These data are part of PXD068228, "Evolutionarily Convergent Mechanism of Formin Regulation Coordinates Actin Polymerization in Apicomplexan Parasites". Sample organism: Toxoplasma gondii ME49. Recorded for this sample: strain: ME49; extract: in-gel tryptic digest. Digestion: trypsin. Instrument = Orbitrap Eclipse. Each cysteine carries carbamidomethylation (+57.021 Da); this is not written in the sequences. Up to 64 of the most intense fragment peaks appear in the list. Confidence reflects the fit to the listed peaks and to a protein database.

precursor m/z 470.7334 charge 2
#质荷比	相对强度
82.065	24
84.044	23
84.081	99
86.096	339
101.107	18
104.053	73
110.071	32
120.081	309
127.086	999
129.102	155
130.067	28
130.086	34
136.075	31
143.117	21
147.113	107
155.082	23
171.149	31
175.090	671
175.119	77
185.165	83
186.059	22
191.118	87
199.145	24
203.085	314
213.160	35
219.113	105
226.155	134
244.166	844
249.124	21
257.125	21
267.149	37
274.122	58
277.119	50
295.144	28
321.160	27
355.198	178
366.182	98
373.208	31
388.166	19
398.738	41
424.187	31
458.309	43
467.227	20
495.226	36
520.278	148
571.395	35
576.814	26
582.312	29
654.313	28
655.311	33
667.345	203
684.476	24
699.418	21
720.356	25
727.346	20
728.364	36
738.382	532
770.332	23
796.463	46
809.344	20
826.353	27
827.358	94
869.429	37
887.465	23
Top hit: AMAFFEPK, probability 0.99
PTMs: none; Elemental formula: C45H65N9O11S; Calculated mass: 939.4524 Da; Error: -0.2 ppm; Intensity explained: 65%; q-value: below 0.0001; Protein: Immune mapped protein 2 N-terminal domain-containing protein (TGME49_276930, A0A125YPT5); Residues: 70-77; Organism: Toxoplasma gondii; Observed mass: 939.452 Da; Stretches of unproven order: none
Explained peaks: immonium E-H2O (84.044), immonium K-NH3 (84.081), immonium K (101.107), immonium M (104.053), immonium F (120.081), y1-H2O (129.102), y1-NH3 (130.086), y1 (147.113), a2 (175.090), internal AF-CO (191.118), b2 (203.085), internal AF (219.113), y2-H2O (226.155), y2 (244.166), internal FE-CO (249.124), internal FF-CO (267.149), b3 (274.122), internal FE (277.119), internal FF (295.144), y3-H2O (355.198), internal AFF (366.182), y3 (373.208), internal FFE (424.187), internal AFFE (495.226), y4 (520.278), y5 (667.345), y6 (738.382), y7 (869.429)